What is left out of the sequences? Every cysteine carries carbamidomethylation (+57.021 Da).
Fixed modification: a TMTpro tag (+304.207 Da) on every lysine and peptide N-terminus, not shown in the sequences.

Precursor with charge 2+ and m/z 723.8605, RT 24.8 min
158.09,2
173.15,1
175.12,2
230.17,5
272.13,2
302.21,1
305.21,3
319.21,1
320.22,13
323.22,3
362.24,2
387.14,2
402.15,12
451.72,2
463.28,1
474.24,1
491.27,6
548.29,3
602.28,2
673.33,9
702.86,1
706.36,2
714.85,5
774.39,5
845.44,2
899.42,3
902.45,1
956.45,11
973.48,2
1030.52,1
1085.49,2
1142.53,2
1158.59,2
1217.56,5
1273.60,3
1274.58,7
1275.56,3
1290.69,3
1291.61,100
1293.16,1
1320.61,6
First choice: GEGPEAGAGGAGGR
Estimated confidence: very high, 99%
Other contenders: none
Modified residues: only the fixed ones; Monoisotopic mass: 1445.7184 Da; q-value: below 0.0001; Protein: Isoform 2 of Extended synaptotagmin-2 (ESYT2, A0FGR8-2); Residues: 54-67; Taxon: Homo sapiens; Precursor neutral mass: 1445.706 Da; Order taken from the database: P4-E5, G10-G13
Annotated peaks:
158.09,2 (y1-NH3)
173.15,1 (unassigned)
175.12,2 (y1)
230.17,5 (unassigned)
272.13,2 (y3-NH3)
302.21,1 (unassigned)
305.21,3 (tag ion)
319.21,1 (unassigned)
320.22,13 (unassigned)
323.22,3 (unassigned)
362.24,2 (b1)
387.14,2 (unassigned)
402.15,12 (unassigned)
451.72,2 (unassigned)
463.28,1 (a2)
474.24,1 (y6)
491.27,6 (b2)
548.29,3 (b3)
602.28,2 (y8)
673.33,9 (y9)
702.86,1 (unassigned)
706.36,2 (unassigned)
714.85,5 (prec-H2O++)
774.39,5 (b5)
845.44,2 (b6)
899.42,3 (y11)
902.45,1 (b7)
956.45,11 (y12)
973.48,2 (b8)
1030.52,1 (b9)
1085.49,2 (y13)
1142.53,2 (unassigned)
1158.59,2 (unassigned)
1217.56,5 (unassigned)
1273.60,3 (unassigned)
1274.58,7 (unassigned)
1275.56,3 (unassigned)
1290.69,3 (unassigned)
1291.61,100 (unassigned)
1293.16,1 (unassigned)
1320.61,6 (unassigned)

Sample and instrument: Organisms in this study: Homo sapiens and Bos taurus. The sample: strain: Expi293; material: cell line tryptic peptides; treatment: Tris quench. Enzyme: trypsin. Instrument: Orbitrap Ascend, HCD.